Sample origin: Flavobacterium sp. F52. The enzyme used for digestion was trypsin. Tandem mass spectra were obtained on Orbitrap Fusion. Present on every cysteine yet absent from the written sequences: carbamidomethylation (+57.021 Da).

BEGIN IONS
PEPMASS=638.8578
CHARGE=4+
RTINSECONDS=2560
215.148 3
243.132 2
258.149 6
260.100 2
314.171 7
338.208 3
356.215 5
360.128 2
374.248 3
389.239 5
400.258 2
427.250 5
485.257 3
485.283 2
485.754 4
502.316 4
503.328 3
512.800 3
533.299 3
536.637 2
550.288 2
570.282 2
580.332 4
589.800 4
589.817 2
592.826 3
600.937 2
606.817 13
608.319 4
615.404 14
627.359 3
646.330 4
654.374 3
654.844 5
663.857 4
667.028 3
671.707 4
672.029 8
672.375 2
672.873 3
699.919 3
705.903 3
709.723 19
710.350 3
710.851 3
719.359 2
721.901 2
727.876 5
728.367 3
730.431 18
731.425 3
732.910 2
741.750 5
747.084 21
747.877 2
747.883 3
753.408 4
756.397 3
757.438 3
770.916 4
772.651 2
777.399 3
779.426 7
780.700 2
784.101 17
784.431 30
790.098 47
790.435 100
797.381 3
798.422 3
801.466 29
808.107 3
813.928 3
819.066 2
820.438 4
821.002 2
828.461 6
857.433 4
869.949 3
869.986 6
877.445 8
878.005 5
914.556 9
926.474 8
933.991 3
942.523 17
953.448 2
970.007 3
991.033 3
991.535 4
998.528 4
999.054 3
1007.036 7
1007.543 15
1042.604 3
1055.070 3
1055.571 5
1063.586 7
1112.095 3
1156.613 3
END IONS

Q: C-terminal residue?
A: K, lysine.

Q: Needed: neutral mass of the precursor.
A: 2551.402 Da, where the mass equals 4 times (m/z − 1.00728).

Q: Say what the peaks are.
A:
y3 389.239
y4 502.316
y5 615.404
y6 730.431
y7 801.466
y8 914.556
y9 1042.604
y15++ 878.005
y16++ 942.523
y17++ 1007.036
y17+++ 671.707
y18++ 1063.586
y19+++ 747.084
y20+++ 790.098
y20++++ 592.826
b3 314.171
b4 427.250
b7 798.422
y2-H2O 258.149
y7-NH3 784.431
y9-H2O++ 512.800
y17-NH3++ 998.528
y18-NH3++ 1055.070
IEI-H2O internal 338.208
IEI internal 356.215
EILE internal 485.257
y20+++ 13C 790.435
y17++ 13C 1007.543
y18-NH3++ 13C 1055.571

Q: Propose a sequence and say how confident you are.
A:
1) AIEILEENKDKLNQLADILIEK - 99%